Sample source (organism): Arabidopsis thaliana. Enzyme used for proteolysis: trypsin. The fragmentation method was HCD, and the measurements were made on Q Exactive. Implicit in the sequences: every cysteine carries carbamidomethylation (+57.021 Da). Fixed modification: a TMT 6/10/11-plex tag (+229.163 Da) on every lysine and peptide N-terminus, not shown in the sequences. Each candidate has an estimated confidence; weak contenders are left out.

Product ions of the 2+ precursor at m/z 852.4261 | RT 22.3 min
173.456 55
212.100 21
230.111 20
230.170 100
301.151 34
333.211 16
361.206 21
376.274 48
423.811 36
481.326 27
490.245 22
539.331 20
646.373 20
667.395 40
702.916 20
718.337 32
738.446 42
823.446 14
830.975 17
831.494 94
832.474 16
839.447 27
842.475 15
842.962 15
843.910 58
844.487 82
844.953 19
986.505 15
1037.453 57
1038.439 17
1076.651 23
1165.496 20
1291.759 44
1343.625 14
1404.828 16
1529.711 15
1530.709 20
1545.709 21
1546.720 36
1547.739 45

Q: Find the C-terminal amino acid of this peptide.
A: K, lysine.

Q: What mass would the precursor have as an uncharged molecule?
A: From (m/z − 1.00728) × 2 we get 1702.838 Da.

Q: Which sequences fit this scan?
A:
1. MENNFGDQYK | 99%

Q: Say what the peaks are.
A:
230.17: cleaved tag
843.91: p-NH3++
1037.45: b7+
376.27: y1+
667.40: y3+
718.34: b4+
839.45: y5+
490.25: b2+
361.21: b1+
539.33: y2+
1165.50: b8+
333.21: a1+
986.51: y6+
1343.63: y9+